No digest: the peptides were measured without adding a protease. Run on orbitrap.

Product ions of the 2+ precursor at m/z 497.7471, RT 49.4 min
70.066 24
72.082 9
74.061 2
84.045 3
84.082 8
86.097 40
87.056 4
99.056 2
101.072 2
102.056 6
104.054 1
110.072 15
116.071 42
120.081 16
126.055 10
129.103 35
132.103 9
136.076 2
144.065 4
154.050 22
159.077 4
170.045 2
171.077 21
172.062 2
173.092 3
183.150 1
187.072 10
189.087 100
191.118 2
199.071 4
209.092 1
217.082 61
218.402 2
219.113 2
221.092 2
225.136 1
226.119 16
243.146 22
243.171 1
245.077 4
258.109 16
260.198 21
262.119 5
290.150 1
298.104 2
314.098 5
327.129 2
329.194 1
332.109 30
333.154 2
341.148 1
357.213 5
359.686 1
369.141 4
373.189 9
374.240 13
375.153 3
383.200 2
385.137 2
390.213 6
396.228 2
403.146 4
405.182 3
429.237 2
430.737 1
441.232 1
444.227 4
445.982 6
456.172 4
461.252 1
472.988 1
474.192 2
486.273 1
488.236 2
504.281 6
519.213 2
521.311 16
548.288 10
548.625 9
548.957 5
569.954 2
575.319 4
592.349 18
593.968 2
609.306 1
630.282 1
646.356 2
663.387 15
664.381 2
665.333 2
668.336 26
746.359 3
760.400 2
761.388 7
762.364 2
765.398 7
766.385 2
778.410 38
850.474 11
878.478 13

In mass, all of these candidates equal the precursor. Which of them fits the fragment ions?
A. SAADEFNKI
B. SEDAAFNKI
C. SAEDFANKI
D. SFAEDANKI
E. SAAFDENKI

Select B (SEDAAFNKI). The matched b and y ions number 7 for A, 11 for B, 6 for C, 3 for D and 5 for E.

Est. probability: 99%
Assignments:
y1	132.103
y2	260.198
y3	374.240
y4	521.311
y5	592.349
y6	663.387
y7	778.410
b2	217.082
b3	332.109
b4	403.146
b5	474.192
y2-NH3	243.171
y3-NH3	357.213
y4-NH3	504.281
y5-NH3	575.319
y6-NH3	646.356
y7-H2O	760.400
y7-NH3	761.388
b2-H2O	199.071
b3-H2O	314.098
b4-H2O	385.137
b5-H2O	456.172
a2	189.087
a4	375.153
int. DA-CO	159.077
int. DA	187.072
int. AF-CO	191.118
int. AF	219.113
int. NK	243.146
int. ED	245.077
int. DAA	258.109
int. FN	262.119
int. AAF	290.150
int. AFN	333.154
int. FNK	390.213
int. AFNK	461.252
immonium E-H2O	84.045
immonium K-NH3	84.082
immonium L/I	86.097
immonium N	87.056
immonium E	102.056
immonium F	120.081